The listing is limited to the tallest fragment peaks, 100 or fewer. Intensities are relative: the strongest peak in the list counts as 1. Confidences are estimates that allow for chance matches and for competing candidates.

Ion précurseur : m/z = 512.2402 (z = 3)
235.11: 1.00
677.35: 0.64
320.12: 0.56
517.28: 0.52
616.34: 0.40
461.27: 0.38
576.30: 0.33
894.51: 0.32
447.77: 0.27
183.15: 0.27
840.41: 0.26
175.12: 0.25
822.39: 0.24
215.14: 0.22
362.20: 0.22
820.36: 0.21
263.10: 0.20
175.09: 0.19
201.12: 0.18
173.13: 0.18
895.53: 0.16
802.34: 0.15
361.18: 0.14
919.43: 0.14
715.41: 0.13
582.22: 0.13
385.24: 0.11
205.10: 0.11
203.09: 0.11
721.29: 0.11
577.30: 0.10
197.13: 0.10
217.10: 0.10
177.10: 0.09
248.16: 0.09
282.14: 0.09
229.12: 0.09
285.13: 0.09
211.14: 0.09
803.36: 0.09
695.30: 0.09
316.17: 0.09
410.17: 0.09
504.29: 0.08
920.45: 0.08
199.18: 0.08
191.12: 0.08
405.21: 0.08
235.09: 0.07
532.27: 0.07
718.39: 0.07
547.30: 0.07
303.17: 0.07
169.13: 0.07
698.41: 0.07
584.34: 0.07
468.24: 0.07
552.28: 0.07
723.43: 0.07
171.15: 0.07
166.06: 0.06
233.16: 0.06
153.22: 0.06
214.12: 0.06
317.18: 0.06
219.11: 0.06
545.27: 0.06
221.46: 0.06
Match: DFFGDLYTDVNTK, probability 99%
Modified residues: none | Explained intensity: 39% | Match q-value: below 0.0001 | Protein match: 2-isopropylmalate synthase (leuA, O67862) | Residues: 253-265 | Precursor neutral mass: 1533.699 Da | Order not fixed by the main ion series: D1-F2, G4-D5, T12-K13
Labelled peaks:
a2	235.11
y6	677.35
internal FGD	320.12
y4	461.27
y5	576.30
y7	840.41
y7-18	822.39
y3	362.20
b2	263.10
b5	582.22
y2	248.16
b6	695.30
b3	410.17
y8-18^2	468.24

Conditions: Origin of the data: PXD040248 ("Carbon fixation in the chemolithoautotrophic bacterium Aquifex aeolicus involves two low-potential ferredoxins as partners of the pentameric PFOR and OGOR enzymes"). The sample derives from Aquifex aeolicus. The sample: strain: VF5; material: cells; medium: SME mineral medium with thiosulfate under H2/CO2; time: late exponential phase; extract: total protein extract (5% SDS), S-Trap digestion. Protease: trypsin. Tandem mass spectra were obtained on Q Exactive by means of HCD fragmentation.